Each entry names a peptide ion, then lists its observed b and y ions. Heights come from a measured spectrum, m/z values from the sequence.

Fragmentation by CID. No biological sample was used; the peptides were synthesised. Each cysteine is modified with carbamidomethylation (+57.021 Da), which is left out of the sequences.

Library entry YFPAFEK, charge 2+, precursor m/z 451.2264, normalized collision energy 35
147.113	1 y1
276.155	1 y2
296.160	6 y5 2+
311.139	41 b2
369.695	1 y6 2+
408.192	1 b3
423.224	1 y3
479.229	1 b4
494.261	1 y4
591.314	100 y5
626.297	1 b5
738.382	1 y6
755.340	1 b6

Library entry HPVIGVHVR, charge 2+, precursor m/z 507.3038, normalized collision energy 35
175.119	5 y1
224.139	1 b4 2+
235.119	34 b2
252.650	1 b5 2+
255.661	1 y4 2+
274.187	5 y2
284.172	1 y5 2+
334.187	2 b3
340.714	2 y6 2+
370.714	1 b7 2+
390.248	2 y7 2+
411.246	4 y3
420.248	2 b8 2+
438.774	100 y8 2+
447.271	6 b4
510.315	1 y4
567.336	11 y5
603.361	2 b6
680.420	18 y6
740.420	2 b7
779.489	41 y7
839.489	5 b8
876.541	20 y8

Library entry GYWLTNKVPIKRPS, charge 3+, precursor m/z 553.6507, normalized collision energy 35
180.106	1 y3 2+
203.103	1 y2
221.092	5 b2
244.153	1 y4 2+
300.695	2 y5 2+
349.221	36 y6 2+
359.204	3 y3
398.756	6 y7 2+
407.171	19 b3
432.224	5 b7 2+
462.803	2 y8 2+
487.299	19 y4
519.825	7 y9 2+
520.255	15 b4
530.285	3 b9 2+
570.348	46 y10 2+
600.383	10 y5
621.303	3 b5
626.890	51 y11 2+
650.874	1 b11 2+
697.436	93 y6
719.930	100 y12 2+
728.925	2 b12 2+
735.346	3 b6
777.451	1 b13 2+
796.504	5 y7
801.462	1 y13 2+
863.441	12 b7
924.599	1 y8
962.509	16 b8
1038.642	1 y9
1059.562	1 b9
1139.690	1 y10
1172.646	1 b10

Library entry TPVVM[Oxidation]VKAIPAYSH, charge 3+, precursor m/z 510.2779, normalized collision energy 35
156.077	5 y1
199.108	4 b2
239.108	1 y4 2+
243.109	2 y2
287.635	24 y5 2+
298.176	4 b3
344.177	1 y6 2+
386.225	2 b7 2+
406.172	4 y3
421.744	9 b8 2+
443.743	4 y8 2+
477.209	100 y4
478.286	21 b9 2+
493.277	4 y9 2+
526.812	1 b10 2+
544.280	2 b5
562.331	1 b11 2+
566.795	7 y10 2+
574.262	72 y5
616.329	25 y11 2+
643.348	8 b6
665.863	43 y12 2+
687.346	10 y6
687.378	10 b13 2+
714.389	21 y13 2+
758.383	6 y7
771.443	4 b7
842.480	9 b8
886.478	1 y8
955.565	7 b9
985.547	1 y9
1123.654	1 b11

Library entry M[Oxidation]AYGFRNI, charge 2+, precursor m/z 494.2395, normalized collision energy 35
219.080	31 b2
246.145	3 y2
275.161	1 y4 2+
371.671	1 b6 2+
382.143	46 b3
402.246	19 y3
420.722	2 y7 2+
428.692	19 b7 2+
439.165	7 b4
549.314	15 y4
586.233	6 b5
606.336	100 y5
742.334	6 b6
769.399	71 y6
840.436	6 y7
856.377	3 b7

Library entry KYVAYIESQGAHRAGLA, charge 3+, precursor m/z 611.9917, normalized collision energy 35
196.121	1 b3 2+
203.139	1 y2
244.153	1 y5 2+
260.160	1 y3
292.166	2 b2
312.682	2 y6 2+
313.171	2 b5 2+
331.198	1 y4
348.201	1 y7 2+
376.712	2 y8 2+
391.234	2 b3
434.234	1 b7 2+
440.741	1 y9 2+
462.271	2 b4
477.750	1 b8 2+
484.257	9 y10 2+
487.299	6 y5
541.779	1 b9 2+
570.290	1 b10 2+
605.809	5 b11 2+
624.358	8 y6
625.334	5 b5
674.338	3 b12 2+
686.852	13 y13 2+
695.395	3 y7
722.371	25 y14 2+
738.419	3 b6
752.389	15 b13 2+
752.416	15 y8
771.905	55 y15 2+
787.907	2 b14 2+
816.418	3 b15 2+
853.436	100 y16 2+
867.461	4 b7
872.960	1 b16 2+
880.475	2 y9
954.493	1 b8
967.507	3 y10
1082.552	1 b9
1096.549	2 y11
1139.573	1 b10
1209.633	1 y12
1210.610	1 b11
1347.669	1 b12
1372.697	1 y13
1443.734	1 y14
1503.770	1 b13

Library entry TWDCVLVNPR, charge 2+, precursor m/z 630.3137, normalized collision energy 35
272.172	40 y2
288.134	24 b2
349.221	1 y6 2+
386.215	100 y3
403.161	11 b3
429.237	1 y7 2+
485.283	47 y4
563.192	11 b4
579.790	3 y9 2+
598.367	72 y5
662.260	19 b5
697.436	17 y6
775.344	25 b6
857.466	33 y7
874.413	55 b7
972.493	96 y8
988.456	24 b8
1085.508	2 b9
1158.572	1 y9